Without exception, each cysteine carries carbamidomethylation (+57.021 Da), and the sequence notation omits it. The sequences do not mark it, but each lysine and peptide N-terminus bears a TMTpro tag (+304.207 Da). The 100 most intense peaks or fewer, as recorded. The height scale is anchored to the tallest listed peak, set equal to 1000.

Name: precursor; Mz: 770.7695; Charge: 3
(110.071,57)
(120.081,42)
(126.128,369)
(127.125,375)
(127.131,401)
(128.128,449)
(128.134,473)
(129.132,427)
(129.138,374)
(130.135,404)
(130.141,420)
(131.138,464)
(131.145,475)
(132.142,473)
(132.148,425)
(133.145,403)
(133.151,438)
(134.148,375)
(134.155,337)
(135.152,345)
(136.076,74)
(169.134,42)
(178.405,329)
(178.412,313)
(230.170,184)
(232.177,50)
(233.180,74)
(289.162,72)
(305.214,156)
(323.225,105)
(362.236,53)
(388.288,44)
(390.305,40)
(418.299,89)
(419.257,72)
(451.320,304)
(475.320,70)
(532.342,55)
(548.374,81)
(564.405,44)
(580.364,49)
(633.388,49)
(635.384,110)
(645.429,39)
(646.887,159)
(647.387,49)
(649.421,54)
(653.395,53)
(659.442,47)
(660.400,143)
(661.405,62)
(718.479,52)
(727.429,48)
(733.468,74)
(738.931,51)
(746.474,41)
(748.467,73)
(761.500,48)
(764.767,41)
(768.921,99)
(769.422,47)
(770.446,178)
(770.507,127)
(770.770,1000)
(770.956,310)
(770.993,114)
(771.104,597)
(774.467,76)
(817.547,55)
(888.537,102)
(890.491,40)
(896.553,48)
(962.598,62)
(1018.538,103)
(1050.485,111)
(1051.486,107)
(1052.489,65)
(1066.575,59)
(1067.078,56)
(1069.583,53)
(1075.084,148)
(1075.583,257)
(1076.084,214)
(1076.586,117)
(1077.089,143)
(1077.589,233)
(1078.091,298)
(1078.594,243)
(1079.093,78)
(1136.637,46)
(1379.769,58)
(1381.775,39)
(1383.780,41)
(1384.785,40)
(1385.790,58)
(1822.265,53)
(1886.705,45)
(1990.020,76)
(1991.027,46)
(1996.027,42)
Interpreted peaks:
451.32 y1 +K
564.41 y2 +L
962.60 y5 +PVW[Oxidation]
646.89 y8++ +SSR
768.92 y10++ +ED
362.24 b1 +G
475.32 b2 +I
659.44 b4 +LA
774.47 b5 +D
1018.54 b7 +ED
748.47 y3-H2O
746.47 a5
764.77 parent-H2O+++
770.77 parent+++
305.21 tag ion
126.13 reporter ion
127.13 reporter ion
127.13 reporter ion
128.13 reporter ion
128.13 reporter ion
129.13 reporter ion
129.14 reporter ion
130.14 reporter ion
130.14 reporter ion
131.14 reporter ion
131.15 reporter ion
132.14 reporter ion
132.15 reporter ion
133.15 reporter ion
133.15 reporter ion
134.15 reporter ion
134.16 reporter ion
135.15 reporter ion
647.39 y8++ iso1
769.42 y10++ iso1
771.10 parent+++ iso1
Call: GILADEDSSRPVW[Oxidation]LK (90%)
Error: -0.4 ppm
Cleavages seen: 8 of 14
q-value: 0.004
Protein match: Fatty acid synthase (FASN, P49327)
Neutral mass: 2309.287 Da
Order taken from the database: L3-A4, E6-D7, S8-R10, P11-W13

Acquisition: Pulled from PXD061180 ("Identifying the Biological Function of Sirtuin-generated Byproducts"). The analysed material came from Homo sapiens. Experimental condition: strain: HCT116; material: cell lysate; extract: soluble fraction after 48-58 °C heat gradient; multiplexed treatments: water control, O-acetyl-ADP-ribose, ADP-ribose, nicotinamide, NAD, AMP (1 mM each). The proteins were cleaved with trypsin. Measured on Orbitrap Fusion Lumos (HCD).